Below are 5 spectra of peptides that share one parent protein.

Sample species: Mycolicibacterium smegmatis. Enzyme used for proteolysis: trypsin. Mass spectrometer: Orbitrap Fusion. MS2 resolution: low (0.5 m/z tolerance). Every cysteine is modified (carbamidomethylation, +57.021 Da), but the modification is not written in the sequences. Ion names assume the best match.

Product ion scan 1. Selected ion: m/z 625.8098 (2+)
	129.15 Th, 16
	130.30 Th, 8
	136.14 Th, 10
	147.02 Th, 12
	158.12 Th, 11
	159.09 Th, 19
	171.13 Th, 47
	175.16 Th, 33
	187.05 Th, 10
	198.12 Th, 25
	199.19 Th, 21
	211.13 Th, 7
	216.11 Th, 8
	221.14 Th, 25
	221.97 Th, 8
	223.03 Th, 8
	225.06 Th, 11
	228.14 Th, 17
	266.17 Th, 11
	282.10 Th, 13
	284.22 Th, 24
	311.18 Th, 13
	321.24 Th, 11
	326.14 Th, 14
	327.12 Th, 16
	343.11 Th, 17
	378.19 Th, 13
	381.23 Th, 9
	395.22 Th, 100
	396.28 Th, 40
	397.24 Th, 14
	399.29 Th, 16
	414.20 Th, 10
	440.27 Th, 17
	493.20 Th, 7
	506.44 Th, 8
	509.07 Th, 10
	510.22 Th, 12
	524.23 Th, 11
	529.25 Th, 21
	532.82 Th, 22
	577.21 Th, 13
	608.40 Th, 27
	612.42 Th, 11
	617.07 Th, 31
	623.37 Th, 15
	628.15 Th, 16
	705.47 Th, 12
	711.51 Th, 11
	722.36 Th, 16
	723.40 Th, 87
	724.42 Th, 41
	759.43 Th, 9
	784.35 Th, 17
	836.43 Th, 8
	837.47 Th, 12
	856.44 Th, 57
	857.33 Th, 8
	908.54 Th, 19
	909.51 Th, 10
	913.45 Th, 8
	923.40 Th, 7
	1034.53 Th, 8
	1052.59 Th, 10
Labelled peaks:
* 175.16 = y1
* 395.22 = y3
* 510.22 = y4
* 623.37 = y5
* 722.36 = y6
* 837.47 = y7
* 908.54 = y8
* 532.82 = y9^2
* 187.05 = b2
* 343.11 = b3
* 414.20 = b4
* 529.25 = b5
* 856.44 = b8
* 913.45 = b9
* 158.12 = y1-17
* 378.19 = y3-17
* 493.20 = y4-17
* 326.14 = b3-17
* 723.40 = b7-18
* 159.09 = a2
* 617.07 = prec-18^2
* 136.14 = imm Y
* 724.42 = b7-18 iso1
* 857.33 = b8 iso1
* 909.51 = y8 iso1
Ranking: {"GERADVIDGYR": 0.99}

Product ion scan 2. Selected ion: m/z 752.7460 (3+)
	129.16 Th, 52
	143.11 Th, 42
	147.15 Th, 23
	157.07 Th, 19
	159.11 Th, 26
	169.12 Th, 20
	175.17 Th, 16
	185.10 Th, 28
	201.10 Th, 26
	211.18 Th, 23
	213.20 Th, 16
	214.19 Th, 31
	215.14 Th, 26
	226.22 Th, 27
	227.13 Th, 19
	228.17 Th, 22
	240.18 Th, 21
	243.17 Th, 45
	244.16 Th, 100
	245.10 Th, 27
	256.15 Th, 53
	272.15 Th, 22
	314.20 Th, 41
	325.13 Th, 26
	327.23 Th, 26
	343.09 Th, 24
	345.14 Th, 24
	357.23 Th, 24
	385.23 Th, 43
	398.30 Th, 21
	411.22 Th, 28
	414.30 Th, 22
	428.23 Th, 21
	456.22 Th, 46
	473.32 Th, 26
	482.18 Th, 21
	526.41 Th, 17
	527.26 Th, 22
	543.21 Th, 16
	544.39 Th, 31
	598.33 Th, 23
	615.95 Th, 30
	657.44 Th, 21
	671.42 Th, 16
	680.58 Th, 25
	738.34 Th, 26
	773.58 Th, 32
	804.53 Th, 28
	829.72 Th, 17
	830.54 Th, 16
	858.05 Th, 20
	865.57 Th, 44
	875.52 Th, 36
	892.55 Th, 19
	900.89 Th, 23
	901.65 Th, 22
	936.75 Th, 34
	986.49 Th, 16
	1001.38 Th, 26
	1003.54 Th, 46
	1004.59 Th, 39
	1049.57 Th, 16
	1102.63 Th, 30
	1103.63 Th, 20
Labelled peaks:
* 147.15 = y1
* 244.16 = y2
* 345.14 = y3
* 473.32 = y5
* 544.39 = y6
* 657.44 = y7
* 804.53 = y8
* 875.52 = y9
* 1003.54 = y10
* 1102.63 = y11
* 615.95 = y12^2
* 411.22 = y12^3
* 680.58 = y13^2
* 773.58 = y15^2
* 865.57 = y17^2
* 900.89 = y18^2
* 936.75 = y19^2
* 1001.38 = y20^2
* 143.11 = b2
* 256.15 = b3
* 385.23 = b4
* 456.22 = b5
* 527.26 = b6
* 598.33 = b7
* 129.16 = y1-18
* 226.22 = y2-18
* 327.23 = y3-18
* 398.30 = y4-18
* 671.42 = y13-18^2
* 228.17 = a3
* 357.23 = a4
* 428.23 = a5
* 1103.63 = y11 iso1
Ranking: {"AALEAAALADEKVQAFLAGATPK": 0.99}

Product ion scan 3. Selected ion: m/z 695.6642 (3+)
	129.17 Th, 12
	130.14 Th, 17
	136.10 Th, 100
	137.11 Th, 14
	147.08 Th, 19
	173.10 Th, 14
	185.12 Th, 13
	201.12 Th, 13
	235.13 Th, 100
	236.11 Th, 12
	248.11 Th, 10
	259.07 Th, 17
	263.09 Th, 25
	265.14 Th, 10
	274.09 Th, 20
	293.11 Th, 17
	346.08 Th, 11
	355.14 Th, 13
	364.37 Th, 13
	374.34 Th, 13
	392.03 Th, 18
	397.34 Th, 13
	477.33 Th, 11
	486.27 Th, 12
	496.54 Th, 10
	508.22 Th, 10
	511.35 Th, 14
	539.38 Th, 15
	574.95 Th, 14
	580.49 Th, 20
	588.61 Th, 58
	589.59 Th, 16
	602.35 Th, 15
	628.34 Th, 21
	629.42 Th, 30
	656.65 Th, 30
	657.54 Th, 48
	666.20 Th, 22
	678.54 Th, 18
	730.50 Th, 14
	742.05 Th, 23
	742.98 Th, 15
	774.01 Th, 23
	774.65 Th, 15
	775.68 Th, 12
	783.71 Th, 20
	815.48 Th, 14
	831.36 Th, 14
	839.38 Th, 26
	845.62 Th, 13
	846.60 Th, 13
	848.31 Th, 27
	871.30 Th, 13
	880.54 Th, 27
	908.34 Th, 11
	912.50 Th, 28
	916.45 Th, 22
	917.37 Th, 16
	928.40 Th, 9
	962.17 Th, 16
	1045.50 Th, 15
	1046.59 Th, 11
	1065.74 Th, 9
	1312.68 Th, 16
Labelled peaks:
* 147.08 = y1
* 248.11 = y2
* 602.35 = y5
* 845.62 = y7
* 916.45 = y8
* 1045.50 = y9
* 628.34 = y11^2
* 1312.68 = y12
* 656.65 = y12^2
* 730.50 = y13^2
* 774.01 = y14^2
* 263.09 = b2
* 392.03 = b3
* 539.38 = b4
* 130.14 = y1-17
* 235.13 = a2
* 136.10 = imm Y
* 917.37 = y8 iso1
* 1046.59 = y9 iso1
Ranking: {"VYEM[+15.9949]SM[+15.9949]GPLEASRPWATK": 0.99}

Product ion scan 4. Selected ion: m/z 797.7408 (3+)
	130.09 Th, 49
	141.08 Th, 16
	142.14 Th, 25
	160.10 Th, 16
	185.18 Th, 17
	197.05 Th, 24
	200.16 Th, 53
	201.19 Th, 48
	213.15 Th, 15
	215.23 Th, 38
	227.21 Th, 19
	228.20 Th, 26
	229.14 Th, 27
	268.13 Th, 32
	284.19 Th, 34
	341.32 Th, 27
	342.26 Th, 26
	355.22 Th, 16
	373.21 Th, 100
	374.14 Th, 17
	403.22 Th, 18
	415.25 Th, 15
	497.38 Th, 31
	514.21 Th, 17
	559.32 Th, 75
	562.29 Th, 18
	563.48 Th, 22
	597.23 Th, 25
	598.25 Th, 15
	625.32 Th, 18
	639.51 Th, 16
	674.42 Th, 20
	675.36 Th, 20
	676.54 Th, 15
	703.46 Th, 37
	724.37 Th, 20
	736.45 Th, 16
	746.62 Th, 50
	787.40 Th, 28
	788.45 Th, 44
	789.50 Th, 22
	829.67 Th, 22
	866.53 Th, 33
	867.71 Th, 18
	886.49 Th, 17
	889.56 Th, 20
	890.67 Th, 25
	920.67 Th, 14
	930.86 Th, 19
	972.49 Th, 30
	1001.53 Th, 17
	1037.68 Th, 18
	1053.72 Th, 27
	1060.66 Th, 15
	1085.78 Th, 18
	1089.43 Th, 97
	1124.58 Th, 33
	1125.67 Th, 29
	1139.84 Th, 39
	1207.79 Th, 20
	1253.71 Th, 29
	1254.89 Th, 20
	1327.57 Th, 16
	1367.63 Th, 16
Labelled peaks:
* 373.21 = y3
* 559.32 = y4
* 674.42 = y5
* 787.40 = y6
* 886.49 = y7
* 1001.53 = y8
* 736.45 = y12^2
* 972.49 = y16^2
* 1053.72 = y17^2
* 1089.43 = y18^2
* 1139.84 = y19^2
* 215.23 = b2
* 920.67 = b8
* 639.51 = b11^2
* 355.22 = y3-18
* 197.05 = b2-18
* 268.13 = b3-18
* 374.14 = y3 iso1
Ranking: {"ITAYSDRLLEDLDVLDWPEK": 0.99}

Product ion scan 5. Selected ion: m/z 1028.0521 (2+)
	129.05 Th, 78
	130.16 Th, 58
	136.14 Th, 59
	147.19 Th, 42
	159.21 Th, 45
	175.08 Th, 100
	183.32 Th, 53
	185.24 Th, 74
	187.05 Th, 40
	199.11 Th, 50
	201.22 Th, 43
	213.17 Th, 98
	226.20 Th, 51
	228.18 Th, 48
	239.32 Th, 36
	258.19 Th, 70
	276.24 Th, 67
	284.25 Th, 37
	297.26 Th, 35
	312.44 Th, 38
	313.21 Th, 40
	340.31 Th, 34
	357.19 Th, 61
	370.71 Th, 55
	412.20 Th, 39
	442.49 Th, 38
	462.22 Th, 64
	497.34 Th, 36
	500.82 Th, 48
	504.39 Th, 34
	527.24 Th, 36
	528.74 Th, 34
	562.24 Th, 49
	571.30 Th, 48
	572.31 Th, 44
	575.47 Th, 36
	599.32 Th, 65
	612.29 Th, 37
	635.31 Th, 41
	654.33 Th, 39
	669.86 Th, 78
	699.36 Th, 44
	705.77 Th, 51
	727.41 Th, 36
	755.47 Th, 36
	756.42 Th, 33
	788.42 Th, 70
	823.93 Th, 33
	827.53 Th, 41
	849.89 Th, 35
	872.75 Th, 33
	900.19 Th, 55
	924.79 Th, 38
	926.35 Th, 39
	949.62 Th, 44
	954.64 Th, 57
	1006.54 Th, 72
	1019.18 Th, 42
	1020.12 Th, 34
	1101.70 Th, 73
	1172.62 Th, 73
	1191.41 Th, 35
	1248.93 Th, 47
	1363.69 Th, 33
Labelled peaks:
* 147.19 = y1
* 276.24 = y2
* 462.22 = y4
* 788.42 = y8
* 1101.70 = y11
* 1172.62 = y12
* 213.17 = b2
* 755.47 = b8
* 185.24 = a2
* 284.25 = a3
* 1019.18 = prec-18^2
Ranking: {"IVVAADADKAALEAAALADEK": 0.99}

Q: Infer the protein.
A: Leucine--tRNA ligase (leuS, A0R7H5).

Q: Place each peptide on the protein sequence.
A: GERADVIDGYR (214-224), ITAYSDRLLEDLDVLDWPEK (273-292), VYEMSMGPLEASRPWATK (750-767), IVVAADADKAALEAAALADEK (908-928), AALEAAALADEKVQAFLAGATPK (917-939).

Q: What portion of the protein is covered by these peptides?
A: 81/953 residues (8%).